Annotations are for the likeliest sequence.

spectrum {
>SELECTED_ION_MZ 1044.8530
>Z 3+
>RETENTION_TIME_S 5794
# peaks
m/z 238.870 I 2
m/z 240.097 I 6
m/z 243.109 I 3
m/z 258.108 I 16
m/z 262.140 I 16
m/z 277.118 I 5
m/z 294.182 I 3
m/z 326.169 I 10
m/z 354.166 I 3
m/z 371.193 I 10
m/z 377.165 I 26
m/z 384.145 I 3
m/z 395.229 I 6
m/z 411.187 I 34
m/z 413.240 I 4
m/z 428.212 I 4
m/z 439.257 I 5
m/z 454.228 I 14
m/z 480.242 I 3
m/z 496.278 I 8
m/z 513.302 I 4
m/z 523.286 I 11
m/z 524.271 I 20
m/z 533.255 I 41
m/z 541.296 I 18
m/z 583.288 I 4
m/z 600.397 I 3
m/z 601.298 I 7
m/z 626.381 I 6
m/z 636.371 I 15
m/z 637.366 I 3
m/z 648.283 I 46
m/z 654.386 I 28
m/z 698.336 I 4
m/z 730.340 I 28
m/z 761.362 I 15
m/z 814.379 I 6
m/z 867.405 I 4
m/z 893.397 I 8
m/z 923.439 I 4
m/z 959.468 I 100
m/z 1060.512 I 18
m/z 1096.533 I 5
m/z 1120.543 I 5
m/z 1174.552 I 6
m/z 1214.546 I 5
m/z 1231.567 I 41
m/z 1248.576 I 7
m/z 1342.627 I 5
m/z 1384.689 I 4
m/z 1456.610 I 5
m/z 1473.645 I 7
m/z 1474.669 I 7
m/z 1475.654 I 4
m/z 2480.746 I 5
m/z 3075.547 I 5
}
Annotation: 959.47 (y9) | 648.28 (y6) | 533.26 (y5) | 1231.57 (y12) | 411.19 (b4-NH3) | 654.39 (b6) | 730.34 (int PVEQFE) | 377.17 (y3) | 524.27 (b5-NH3) | 541.30 (b5) | 1060.51 (y10) | 258.11 (b2) | 262.14 (y2) | 636.37 (b6-H2O) | 761.36 (y7) | 454.23 (int PVEQ) | 523.29 (b5-H2O) | 371.19 (b3) | 326.17 (int PVE) | 601.30 (int PVEQF) | 1174.55 (y11) | 626.38 (a6) | 240.10 (b2-H2O) | 1342.63 (y13-NH3) | 439.26 (int LPVE) | 1214.55 (y12-NH3) | 277.12 (int FE) | 513.30 (a5) | 413.24 (int ELGL) | 428.21 (b4) | 243.11 (int NQ) | 354.17 (b3-NH3) | 480.24 (y9++)
ID: QELGLLPVEQFEYLNQGNTPTIDGVDDK
Confidence: 99%
Modifications: none
Intensity explained: 84%
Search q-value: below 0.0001
Protein's organism: Sordaria macrospora
Residues whose order the peaks leave open: Q1-E2, P7-Q16, P20-T21, G24-V25, D27-K28

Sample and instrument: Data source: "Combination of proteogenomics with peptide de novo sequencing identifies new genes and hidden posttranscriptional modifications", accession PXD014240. This sample is of Sordaria macrospora origin. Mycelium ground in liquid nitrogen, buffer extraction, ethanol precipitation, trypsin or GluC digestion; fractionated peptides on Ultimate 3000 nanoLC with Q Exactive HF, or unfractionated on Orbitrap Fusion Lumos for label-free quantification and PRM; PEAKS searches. Recorded for this sample: strain: R19027 (wild type); genotype: wild type; genome: PRJNA391581; material: mycelium; time: 7 days; medium: BMM liquid medium; method: trypsin digestion, pH 8. Cleavage enzyme: trypsin.